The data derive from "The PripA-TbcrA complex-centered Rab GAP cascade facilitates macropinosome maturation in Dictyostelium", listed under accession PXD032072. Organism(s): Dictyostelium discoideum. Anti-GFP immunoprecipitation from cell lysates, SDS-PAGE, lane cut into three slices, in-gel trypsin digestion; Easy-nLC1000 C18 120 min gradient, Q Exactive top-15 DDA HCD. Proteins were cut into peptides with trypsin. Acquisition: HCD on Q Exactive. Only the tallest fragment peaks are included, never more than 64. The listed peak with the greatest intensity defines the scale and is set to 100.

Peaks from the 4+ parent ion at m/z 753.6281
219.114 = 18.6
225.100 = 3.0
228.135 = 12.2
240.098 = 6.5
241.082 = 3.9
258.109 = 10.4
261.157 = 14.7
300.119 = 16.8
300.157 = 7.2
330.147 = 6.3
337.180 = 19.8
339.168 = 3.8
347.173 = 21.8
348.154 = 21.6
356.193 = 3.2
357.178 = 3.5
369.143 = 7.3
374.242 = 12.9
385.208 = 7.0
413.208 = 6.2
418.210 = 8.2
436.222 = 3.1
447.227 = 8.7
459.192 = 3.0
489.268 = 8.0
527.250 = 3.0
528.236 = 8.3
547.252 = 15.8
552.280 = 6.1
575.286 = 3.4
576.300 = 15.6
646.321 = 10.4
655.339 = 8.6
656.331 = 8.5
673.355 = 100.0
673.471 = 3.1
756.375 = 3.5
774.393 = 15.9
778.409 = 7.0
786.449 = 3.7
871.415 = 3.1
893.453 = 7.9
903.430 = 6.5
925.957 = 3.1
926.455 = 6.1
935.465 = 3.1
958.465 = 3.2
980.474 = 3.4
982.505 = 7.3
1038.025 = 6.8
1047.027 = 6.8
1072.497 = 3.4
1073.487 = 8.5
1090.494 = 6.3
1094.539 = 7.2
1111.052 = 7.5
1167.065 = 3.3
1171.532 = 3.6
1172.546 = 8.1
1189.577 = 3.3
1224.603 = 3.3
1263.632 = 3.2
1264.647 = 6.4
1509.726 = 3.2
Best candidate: AQFAEVQEQLNQVHSLVDSNTPSDLNK
Probability correct: 99%
PTMs: none
Calculated monoisotopic mass: 3010.4632 Da
Precursor error: +6.7 ppm
Matched intensity: 75%
Backbone bonds with an ion: 11 of 26
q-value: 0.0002
Species: Dictyostelium discoideum
Measured neutral mass: 3010.483 Da
Peak assignments: y6 673.355 | b3 347.173 | internal-FAE 348.154 | y6++ 337.180 | internal-FA 219.114 | internal-PSD 300.119 | b5 547.252 | y5 576.300 | y2 261.157 | y3 374.242 | internal-VQ 228.135 | internal-QE 258.109 | b6 646.321 | internal-FAEV 447.227 | y6-H2O 655.339 | y6-NH3 656.331 | y10-NH3 1073.487 | b4 418.210 | y11-NH3 1172.546 | y4 489.268 | y20-NH3++ 1111.052 | internal-AEV 300.157 | b8 903.430 | internal-QE-H2O 240.098 | b3-NH3 330.147 | y17-NH3++ isotope 926.455 | internal-EVQ-H2O 339.168 | internal-EVQ 357.178 | b7-H2O 756.375 | y10-H2O 1072.497 | y22-NH3++ 1224.603 | y11 1189.577 | internal-QLN 356.193 | y14-NH3 1509.726 | y8-NH3 871.415 | y17-NH3++ 925.957 | internal-HS 225.100 | internal-PSDLN 527.250